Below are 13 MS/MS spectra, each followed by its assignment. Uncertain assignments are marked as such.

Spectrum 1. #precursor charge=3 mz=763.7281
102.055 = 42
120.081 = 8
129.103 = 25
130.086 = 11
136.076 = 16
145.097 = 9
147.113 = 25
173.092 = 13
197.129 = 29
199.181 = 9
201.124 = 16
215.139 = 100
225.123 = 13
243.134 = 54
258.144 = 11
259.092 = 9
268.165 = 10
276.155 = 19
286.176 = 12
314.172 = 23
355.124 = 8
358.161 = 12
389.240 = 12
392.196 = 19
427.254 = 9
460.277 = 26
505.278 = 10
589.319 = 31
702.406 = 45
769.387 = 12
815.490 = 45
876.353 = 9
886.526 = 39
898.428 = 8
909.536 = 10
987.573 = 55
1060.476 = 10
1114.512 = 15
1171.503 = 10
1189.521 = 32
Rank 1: ELASGSKEEEEITALIEALEK (confident, 99%)
Chemical formula: C98H165N23O39
Calculated monoisotopic mass: 2288.1635 Da
Share of listed intensity explained: 78%
Precursor neutral mass: 2288.162 Da
Stretches of unproven order: E1-L2, S4-E10
Identified fragments: 102.06 is a1, 129.10 is y1-H2O, 130.09 is y1-NH3, 145.10 is int TA-CO, 147.11 is y1, 173.09 is int TA, 215.14 is a2, 225.12 is b2-H2O, 243.13 is b2, 258.14 is y2-H2O, 259.09 is int EE, 276.16 is y2, 286.18 is a3, 314.17 is b3, 389.24 is y3, 427.25 is int ALIE, 460.28 is y4, 589.32 is y5, 702.41 is y6, 815.49 is y7, 886.53 is y8, 987.57 is y9, 1060.48 is b10, 1171.50 is b11-H2O, 1189.52 is b11

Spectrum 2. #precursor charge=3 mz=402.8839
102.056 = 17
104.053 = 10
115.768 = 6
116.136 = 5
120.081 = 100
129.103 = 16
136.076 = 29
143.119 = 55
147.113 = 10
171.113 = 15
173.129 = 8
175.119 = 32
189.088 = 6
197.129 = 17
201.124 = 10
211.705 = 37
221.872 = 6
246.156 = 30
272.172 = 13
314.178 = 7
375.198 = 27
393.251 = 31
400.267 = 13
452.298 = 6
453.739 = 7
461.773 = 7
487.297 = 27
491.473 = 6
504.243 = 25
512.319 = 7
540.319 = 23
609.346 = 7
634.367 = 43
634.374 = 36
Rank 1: unknown
Precursor neutral mass: 1205.630 Da

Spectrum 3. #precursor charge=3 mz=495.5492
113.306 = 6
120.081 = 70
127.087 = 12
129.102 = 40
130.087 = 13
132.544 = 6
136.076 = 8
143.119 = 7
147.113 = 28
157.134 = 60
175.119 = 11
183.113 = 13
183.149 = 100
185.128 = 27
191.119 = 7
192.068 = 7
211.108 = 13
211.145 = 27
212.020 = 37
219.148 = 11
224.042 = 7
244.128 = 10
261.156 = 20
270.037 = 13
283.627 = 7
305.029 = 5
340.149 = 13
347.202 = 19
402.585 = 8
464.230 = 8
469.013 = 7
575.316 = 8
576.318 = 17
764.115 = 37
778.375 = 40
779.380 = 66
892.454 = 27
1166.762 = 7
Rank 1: none found
Precursor neutral mass: 1483.626 Da

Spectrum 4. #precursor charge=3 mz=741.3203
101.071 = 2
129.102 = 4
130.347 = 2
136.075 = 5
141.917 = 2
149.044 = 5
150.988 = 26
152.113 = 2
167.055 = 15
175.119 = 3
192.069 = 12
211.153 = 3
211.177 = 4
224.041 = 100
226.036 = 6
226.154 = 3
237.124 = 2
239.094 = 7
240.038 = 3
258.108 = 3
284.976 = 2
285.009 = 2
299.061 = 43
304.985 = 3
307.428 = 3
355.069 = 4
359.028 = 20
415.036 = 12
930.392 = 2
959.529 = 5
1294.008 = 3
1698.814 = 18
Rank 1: none found
Precursor neutral mass: 2220.939 Da

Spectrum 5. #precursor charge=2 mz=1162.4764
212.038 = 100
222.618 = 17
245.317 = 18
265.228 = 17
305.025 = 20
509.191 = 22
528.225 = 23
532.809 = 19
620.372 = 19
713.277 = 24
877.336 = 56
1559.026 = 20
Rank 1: ELEEDDEPLFTEPETAESDE (possible, 60%)
Precursor neutral mass: 2322.938 Da
Identified fragments: 877.34 is y8

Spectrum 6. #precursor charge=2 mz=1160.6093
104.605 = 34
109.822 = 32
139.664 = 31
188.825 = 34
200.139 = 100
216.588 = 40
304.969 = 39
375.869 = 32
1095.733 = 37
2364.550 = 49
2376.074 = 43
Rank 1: AKYEAEVSLRQLVESDANGLK (possible, 40%)
Precursor neutral mass: 2319.204 Da
Identified fragments: 200.14 is b2

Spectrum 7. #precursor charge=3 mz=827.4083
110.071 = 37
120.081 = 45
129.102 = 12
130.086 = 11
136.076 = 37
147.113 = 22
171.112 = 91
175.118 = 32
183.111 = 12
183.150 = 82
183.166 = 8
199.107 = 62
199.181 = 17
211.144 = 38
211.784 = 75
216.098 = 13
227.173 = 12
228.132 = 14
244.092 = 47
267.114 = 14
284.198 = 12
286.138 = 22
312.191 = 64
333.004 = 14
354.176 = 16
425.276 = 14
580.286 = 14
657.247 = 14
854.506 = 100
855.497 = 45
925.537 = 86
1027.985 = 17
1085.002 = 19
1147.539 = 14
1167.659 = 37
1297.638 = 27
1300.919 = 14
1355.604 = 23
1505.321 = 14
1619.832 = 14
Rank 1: not identified
Precursor neutral mass: 2479.203 Da

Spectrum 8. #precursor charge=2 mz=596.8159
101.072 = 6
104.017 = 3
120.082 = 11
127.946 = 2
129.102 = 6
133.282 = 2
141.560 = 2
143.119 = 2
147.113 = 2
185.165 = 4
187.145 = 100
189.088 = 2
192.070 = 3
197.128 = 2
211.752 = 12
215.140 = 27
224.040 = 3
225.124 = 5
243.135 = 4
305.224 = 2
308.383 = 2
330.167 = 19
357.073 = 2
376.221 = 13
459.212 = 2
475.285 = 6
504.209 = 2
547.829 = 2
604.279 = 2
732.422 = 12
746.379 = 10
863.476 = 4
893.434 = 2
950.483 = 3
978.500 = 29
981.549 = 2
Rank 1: none found
Precursor neutral mass: 1191.617 Da

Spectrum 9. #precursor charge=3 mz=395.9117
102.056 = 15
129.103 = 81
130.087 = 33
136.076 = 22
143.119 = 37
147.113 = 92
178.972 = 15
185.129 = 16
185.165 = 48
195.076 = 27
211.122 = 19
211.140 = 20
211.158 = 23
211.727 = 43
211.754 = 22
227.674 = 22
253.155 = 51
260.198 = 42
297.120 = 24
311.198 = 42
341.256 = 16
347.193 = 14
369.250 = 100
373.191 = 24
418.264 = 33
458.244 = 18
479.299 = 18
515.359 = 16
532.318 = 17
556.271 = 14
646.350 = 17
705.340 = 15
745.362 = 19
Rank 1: no peptide assigned
Precursor neutral mass: 1184.713 Da

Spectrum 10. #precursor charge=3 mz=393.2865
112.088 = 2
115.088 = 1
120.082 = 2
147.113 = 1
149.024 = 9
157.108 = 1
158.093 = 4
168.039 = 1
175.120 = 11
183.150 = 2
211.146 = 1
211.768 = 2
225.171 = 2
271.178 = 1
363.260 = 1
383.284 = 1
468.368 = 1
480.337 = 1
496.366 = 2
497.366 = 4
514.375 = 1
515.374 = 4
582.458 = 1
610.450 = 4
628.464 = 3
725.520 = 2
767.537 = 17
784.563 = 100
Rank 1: no peptide assigned
Precursor neutral mass: 1176.838 Da

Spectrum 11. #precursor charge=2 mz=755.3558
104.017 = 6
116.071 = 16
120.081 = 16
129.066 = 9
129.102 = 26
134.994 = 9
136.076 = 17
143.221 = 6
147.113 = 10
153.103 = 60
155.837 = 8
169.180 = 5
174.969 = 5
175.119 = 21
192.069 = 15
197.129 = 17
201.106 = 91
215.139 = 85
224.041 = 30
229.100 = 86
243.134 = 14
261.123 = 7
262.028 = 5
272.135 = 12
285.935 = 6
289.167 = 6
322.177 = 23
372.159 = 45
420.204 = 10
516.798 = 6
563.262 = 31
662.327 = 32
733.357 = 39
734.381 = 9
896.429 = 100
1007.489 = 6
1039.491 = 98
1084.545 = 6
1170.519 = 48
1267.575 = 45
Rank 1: no confident match
Precursor neutral mass: 1508.697 Da

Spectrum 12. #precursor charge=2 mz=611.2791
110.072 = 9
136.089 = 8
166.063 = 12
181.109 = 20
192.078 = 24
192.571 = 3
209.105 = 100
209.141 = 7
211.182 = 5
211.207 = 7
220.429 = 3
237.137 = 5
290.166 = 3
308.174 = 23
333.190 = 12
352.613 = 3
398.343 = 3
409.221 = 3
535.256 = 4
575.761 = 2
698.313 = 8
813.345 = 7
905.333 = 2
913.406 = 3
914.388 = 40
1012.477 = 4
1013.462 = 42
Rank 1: no peptide assigned
Precursor neutral mass: 1220.544 Da

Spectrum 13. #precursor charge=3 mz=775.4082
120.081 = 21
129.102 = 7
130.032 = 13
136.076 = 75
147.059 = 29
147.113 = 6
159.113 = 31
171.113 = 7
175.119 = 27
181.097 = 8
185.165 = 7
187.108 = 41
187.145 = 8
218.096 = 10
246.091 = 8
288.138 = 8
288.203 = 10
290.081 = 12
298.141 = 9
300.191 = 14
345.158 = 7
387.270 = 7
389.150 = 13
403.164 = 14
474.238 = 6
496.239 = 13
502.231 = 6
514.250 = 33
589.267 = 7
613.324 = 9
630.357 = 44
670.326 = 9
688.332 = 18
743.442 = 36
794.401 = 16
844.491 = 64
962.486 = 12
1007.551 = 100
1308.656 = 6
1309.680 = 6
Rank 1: no peptide assigned
Precursor neutral mass: 2323.203 Da

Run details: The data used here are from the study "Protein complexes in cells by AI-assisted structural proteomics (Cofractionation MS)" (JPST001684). Sampled organism(s): Bacillus subtilis subsp. subtilis str. 168. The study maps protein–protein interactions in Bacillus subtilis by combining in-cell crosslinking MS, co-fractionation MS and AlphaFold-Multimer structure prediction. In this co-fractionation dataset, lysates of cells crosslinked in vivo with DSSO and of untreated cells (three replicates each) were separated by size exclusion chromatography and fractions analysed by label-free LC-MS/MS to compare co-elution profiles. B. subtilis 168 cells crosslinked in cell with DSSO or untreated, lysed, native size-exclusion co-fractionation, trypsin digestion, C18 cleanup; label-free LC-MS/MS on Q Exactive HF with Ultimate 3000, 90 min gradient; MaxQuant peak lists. Proteins were proteolysed with trypsin.